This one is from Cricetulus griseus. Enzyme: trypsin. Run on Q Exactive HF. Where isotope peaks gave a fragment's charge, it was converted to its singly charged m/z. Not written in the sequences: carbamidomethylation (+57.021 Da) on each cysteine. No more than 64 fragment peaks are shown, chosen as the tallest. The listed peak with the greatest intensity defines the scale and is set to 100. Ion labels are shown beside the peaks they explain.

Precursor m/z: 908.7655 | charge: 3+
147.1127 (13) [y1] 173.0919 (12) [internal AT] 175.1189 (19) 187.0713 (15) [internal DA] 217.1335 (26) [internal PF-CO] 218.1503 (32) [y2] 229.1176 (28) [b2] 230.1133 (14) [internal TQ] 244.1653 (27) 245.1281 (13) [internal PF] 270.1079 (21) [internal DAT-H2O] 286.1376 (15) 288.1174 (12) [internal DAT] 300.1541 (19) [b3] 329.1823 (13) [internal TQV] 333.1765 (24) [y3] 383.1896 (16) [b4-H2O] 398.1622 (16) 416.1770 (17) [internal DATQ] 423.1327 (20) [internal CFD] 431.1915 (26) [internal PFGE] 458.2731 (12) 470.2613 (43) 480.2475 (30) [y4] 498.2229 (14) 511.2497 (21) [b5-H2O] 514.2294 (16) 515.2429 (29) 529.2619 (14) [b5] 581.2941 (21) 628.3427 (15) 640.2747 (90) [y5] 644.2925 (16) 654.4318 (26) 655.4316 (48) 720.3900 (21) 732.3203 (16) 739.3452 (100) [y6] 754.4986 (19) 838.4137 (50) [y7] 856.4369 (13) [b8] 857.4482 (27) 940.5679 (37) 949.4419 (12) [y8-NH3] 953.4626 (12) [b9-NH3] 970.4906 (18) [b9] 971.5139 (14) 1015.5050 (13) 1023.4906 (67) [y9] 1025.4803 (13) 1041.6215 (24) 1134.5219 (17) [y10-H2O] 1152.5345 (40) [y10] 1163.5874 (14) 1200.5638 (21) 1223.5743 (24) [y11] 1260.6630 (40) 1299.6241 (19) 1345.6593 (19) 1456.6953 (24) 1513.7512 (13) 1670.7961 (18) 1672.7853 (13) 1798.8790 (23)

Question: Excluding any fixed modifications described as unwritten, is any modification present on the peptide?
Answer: Modifications to report: none.

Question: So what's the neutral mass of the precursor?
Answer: Take the m/z, subtract 1.00728, multiply what remains by 3, and you get 2723.275 Da.

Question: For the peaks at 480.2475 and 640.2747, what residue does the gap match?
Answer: The separation is 160.0272, consistent with cysteine (C) with carbamidomethylation at residue mass 160.0306.

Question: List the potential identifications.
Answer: IDATQVEVNPFGETAEGQVVCFDAK
Confidence: 99%
Could also be: none in contention

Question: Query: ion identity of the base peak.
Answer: The signal at m/z 739.3452 is annotated y6: the last 6 residues (VCFDAK), charge 1+.

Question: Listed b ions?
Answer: b2, b3, b5, b8 and b9.